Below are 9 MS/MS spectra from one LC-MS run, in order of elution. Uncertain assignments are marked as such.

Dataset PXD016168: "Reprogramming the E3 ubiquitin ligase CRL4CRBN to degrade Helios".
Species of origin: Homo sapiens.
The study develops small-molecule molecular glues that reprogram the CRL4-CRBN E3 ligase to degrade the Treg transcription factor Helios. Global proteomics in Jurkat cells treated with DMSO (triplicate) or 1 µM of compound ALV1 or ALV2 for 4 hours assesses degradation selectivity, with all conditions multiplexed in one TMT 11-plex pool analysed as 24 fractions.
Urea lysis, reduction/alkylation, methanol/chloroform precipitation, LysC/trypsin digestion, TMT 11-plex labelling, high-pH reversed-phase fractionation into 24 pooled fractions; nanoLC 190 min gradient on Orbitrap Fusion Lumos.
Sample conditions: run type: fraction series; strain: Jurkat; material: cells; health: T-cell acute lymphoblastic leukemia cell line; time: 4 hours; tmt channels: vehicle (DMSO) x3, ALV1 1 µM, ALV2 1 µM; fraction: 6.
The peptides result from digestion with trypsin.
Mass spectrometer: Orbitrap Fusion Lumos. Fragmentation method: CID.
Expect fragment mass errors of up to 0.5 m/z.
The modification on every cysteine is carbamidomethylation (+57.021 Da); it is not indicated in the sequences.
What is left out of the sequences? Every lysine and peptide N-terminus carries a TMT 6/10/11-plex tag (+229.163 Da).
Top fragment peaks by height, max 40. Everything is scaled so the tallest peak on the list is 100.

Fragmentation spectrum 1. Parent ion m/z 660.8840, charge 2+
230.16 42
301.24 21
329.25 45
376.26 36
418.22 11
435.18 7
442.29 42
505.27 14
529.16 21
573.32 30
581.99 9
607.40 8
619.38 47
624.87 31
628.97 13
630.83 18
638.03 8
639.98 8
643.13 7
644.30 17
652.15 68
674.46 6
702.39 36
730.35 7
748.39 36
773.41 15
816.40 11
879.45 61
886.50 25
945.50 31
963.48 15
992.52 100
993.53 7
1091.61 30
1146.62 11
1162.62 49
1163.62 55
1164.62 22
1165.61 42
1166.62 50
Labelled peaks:
- y1 +K, 376.26
- y2 +E, 505.27
- y3 +N, 619.38
- y4 +E, 748.39
- y5 +M, 879.45
- y6 +L, 992.52
- b1 +V, 329.25
- b2 +L, 442.29
- b3 +M, 573.32
- b4 +E, 702.39
- b5 +N, 816.40
- b6 +E, 945.50
- y4-H2O, 730.35
- a1, 301.24
- a4, 674.46
- parent-H2O^2, 652.15
- y6+i, 993.53
Candidate: VLMENEK (confidence 0.99)
Elemental formula: C52[13C]8H103N11[15N]2O17S; Monoisotopic mass: 1319.7525 Da; From protein: Cyclin-dependent kinase 9 (CDK9, P50750); Species: Homo sapiens

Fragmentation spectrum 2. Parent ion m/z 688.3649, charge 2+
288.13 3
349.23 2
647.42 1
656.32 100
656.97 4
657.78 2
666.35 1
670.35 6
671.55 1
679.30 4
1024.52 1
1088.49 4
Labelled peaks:
- y2 +LR, 288.13
- b7, 1088.49
- a1, 349.23
- parent-H2O^2, 679.30
Candidate: FM[Oxidation]TTFSQLR (confidence 0.60)

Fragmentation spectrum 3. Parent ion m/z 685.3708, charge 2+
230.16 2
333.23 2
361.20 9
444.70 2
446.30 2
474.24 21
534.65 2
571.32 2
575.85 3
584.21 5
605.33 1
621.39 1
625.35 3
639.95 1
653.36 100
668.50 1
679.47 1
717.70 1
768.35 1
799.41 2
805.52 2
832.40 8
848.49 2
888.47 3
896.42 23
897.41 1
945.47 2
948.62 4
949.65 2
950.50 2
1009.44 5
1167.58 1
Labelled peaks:
- y6, 799.41
- y7 +P, 896.42
- b2 +ML, 474.24
- b3 +P, 571.32
- a1, 333.23
- a2, 446.30
- y2 or b1, 361.20
- y7+i, 897.41
Candidate: MLPPPPM[Oxidation]WR (confidence 0.99)
Elemental formula: C61[13C]4H101N14[15N]O13S2; Monoisotopic mass: 1368.7249 Da; From protein: RNA-binding protein with serine-rich domain 1 (RNPS1, Q15287); Species: Homo sapiens

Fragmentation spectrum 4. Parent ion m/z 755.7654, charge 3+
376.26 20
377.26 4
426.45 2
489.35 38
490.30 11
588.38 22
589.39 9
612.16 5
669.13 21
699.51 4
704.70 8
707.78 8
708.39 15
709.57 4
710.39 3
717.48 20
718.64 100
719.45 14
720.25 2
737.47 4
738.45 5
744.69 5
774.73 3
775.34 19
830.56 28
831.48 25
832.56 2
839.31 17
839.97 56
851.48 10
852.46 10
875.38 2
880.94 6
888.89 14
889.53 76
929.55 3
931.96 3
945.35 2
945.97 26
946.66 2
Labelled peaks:
- y1 +K, 376.26
- y2 +I, 489.35
- y3 +V, 588.38
- y4 +E, 717.48
- y5 +L, 830.56
- y6 +V, 929.55
- y10^2, 708.39
- b5, 737.47
- b6 +N, 851.48
- b6^2, 426.45
- b10^2, 669.13
- b11^2 +V, 718.64
- b12^2 +L, 775.34
- b13^2 +E, 839.31
- b14^2 +V, 888.89
- b15^2 +I, 945.97
- y1+i, 377.26
- y2+i, 490.30
- y3+i, 589.39
Candidate: HIGSINPNCNVLEVIK (confidence 0.99)
Elemental formula: C94[13C]8H171N25[15N]2O28S; Monoisotopic mass: 2264.2717 Da; From protein: [Pyruvate dehydrogenase (acetyl-transferring)] kinase isozyme 1, mitochondrial (PDK1, Q15118); Species: Homo sapiens

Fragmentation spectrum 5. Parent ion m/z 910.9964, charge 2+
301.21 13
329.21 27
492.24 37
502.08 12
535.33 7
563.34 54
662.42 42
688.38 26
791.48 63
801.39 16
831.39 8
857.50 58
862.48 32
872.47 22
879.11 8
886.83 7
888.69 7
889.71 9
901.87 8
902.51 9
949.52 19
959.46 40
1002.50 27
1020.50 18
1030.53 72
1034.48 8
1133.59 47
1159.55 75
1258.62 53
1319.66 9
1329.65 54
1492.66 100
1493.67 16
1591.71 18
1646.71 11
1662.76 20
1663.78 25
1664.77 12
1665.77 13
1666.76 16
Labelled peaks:
- y4, 502.08
- y5 +W, 688.38
- y6 +I, 801.39
- y7 +A, 872.47
- y8 +S, 959.46
- y9 +A, 1030.53
- y10 +E, 1159.55
- y11 +V, 1258.62
- y12 +A, 1329.65
- y13 +Y, 1492.66
- b1 +V, 329.21
- b2 +Y, 492.24
- b3 +A, 563.34
- b4 +V, 662.42
- b5 +E, 791.48
- b6 +A, 862.48
- b7 +S, 949.52
- b8 +A, 1020.50
- b9 +I, 1133.59
- b10 +W, 1319.66
- b13 +QQA, 1646.71
- b8-H2O, 1002.50
- a1, 301.21
- a3, 535.33
- parent-H2O^2, 901.87
- y13+i, 1493.67
Candidate: VYAVEASAIWQQAR (confidence 0.99)
Elemental formula: C80[13C]4H130N21[15N]O23; Monoisotopic mass: 1819.9784 Da; From protein: Protein arginine N-methyltransferase 6 (PRMT6, Q96LA8); Species: Homo sapiens

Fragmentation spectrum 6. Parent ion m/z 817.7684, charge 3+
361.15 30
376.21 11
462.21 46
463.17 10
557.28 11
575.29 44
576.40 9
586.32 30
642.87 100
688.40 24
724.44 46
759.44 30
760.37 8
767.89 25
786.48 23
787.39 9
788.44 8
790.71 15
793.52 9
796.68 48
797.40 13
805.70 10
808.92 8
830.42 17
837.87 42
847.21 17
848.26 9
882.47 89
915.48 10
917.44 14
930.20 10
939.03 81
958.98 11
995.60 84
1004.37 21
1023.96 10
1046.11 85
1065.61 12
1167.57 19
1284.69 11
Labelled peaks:
- y4, 462.21
- y5 +L, 575.29
- y6 +L, 688.40
- y7 +A, 759.44
- y8 +A, 830.42
- y9 +S, 917.44
- y10 +S, 1004.37
- y11 +Y, 1167.57
- b6, 915.48
- b8^2 +QQ, 586.32
- b9 +L, 1284.69
- b9^2, 642.87
- b10^2 +Y, 724.44
- b11^2 +S, 767.89
- b13^2 +SA, 847.21
- b14^2 +A, 882.47
- b15^2 +L, 939.03
- b16^2 +L, 995.60
- y5-H2O, 557.28
- b13-H2O^2, 837.87
- b15-H2O^2, 930.20
- b18-H2O^2, 1065.61
- y3 or b1, 361.15
- y19^2 or b17^2, 1046.11
- y4+i, 463.17
- y5+i, 576.40
- y7+i, 760.37
Candidate: MLGQQQQQLYSSAALLTGER (confidence 0.99)
Elemental formula: C102[13C]4H176N29[15N]O34S; Monoisotopic mass: 2450.2790 Da; From protein: Inhibitor of growth protein 2 (ING2, Q9H160); Species: Homo sapiens

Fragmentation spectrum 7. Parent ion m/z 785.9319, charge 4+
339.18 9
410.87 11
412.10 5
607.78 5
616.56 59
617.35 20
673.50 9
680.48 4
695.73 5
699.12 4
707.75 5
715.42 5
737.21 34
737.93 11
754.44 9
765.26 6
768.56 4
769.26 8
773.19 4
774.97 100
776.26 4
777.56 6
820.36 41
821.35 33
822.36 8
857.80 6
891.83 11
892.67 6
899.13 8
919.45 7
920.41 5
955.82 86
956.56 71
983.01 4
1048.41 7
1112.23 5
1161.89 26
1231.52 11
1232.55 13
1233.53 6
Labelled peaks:
- y7, 820.36
- y7^2, 410.87
- y8 +V, 919.45
- y11 +PSQ, 1231.52
- y12^2 +Q, 680.48
- y16^2, 899.13
- b15^2, 891.83
- b10^2 or y11^2, 616.56
- y13^2 or b12^2, 737.21
- b16^2 or y17^2, 955.82
Candidate: QPATPLTVGHLQVPLQPSQVPQFSEGR (confidence 0.90)
Elemental formula: C138[13C]4H227N38[15N]O41; Monoisotopic mass: 3139.6981 Da

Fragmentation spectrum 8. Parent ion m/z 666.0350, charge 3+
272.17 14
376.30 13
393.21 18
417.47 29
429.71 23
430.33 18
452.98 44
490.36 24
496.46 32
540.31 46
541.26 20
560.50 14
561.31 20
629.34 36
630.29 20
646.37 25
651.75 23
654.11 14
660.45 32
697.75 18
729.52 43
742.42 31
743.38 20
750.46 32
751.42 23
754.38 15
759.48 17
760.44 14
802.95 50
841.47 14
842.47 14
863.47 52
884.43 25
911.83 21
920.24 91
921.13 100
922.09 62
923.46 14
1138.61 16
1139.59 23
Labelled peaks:
- y2 +PR, 272.17
- y5 +SMR, 646.37
- y6 +L, 759.48
- y7^2 +V, 429.71
- b1 +Y, 393.21
- b2 +F, 540.31
- b4 +PL, 750.46
- b8, 1138.61
- b14^2, 911.83
- y7-NH3, 841.47
- b7-H2O^2, 496.46
- parent-H2O^3, 660.45
- b2+i, 541.26
Candidate: YFPLTASEVLSMRPR (confidence 0.99)
Elemental formula: C88[13C]4H147N22[15N]O24S; Monoisotopic mass: 1995.0815 Da; From protein: Ankyrin repeat and SAM domain-containing protein 1A (ANKS1A, Q92625); Species: Homo sapiens

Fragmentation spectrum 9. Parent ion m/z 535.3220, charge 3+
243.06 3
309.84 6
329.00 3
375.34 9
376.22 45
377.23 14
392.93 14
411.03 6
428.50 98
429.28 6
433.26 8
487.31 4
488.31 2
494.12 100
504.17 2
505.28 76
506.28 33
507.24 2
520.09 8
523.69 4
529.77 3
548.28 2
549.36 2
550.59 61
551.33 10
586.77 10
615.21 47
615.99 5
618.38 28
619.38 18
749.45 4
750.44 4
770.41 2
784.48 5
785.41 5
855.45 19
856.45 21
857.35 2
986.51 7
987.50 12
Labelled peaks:
- y1 +K, 376.22
- y2 +E, 505.28
- y3 +L, 618.38
- y3^2, 309.84
- y4 +M, 749.45
- y4^2, 375.34
- b5, 784.48
- b5^2, 392.93
- b6 +A, 855.45
- b6^2, 428.50
- b7 +M, 986.51
- b7^2, 494.12
- b8^2 +L, 550.59
- b9^2 +E, 615.21
- y2-H2O, 487.31
- y1+i, 377.23
- y2+i, 506.28
Candidate: VVDLQAMLEK (confidence 0.99)
Elemental formula: C66[13C]8H128N14[15N]2O20S; Monoisotopic mass: 1602.9421 Da; From protein: Pericentrin (PCNT, O95613); Species: Homo sapiens